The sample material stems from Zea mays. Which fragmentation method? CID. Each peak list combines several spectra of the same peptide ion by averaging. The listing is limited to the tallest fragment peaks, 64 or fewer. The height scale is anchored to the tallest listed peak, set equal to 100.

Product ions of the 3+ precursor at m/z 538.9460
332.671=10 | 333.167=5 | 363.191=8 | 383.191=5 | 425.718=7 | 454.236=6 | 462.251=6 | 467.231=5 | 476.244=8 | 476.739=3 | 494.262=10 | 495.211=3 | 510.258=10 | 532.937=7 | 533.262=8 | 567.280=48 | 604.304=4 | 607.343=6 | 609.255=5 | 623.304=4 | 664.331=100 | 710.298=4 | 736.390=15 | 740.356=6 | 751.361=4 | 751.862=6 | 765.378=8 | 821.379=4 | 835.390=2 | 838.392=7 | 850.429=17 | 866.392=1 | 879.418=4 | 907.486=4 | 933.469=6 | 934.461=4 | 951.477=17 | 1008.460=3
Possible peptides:
* LKDHLENTPGFSTR | 99%
Mods: none; Monoisotopic mass: 1613.8162 Da; Intensity explained: 86%; Cleavages seen: 9 of 13; Residues whose order the peaks leave open: K2-H4, S12-R14
Ions assigned: y6 at 664.33, y5 at 567.28, b8 at 951.48, b7 at 850.43, b6 at 736.39, y4 at 510.26, b4 at 494.26, y6(2+) at 332.67, y7 at 765.38, prec-NH3(3+) at 533.26, y3 at 363.19, b8(2+) at 476.24, b7(2+) at 425.72, prec-H2O(3+) at 532.94, b5 at 607.34, y13(2+) M+1 at 751.86, b8-H2O at 933.47, y6(2+) M+1 at 333.17, b8-H2O(2+) at 467.23, y7(2+) at 383.19, y13(2+) at 751.36, y8 at 879.42, b8-H2O M+1 at 934.46, b8(2+) M+1 at 476.74, int(DHLE) at 495.21, y9 at 1008.46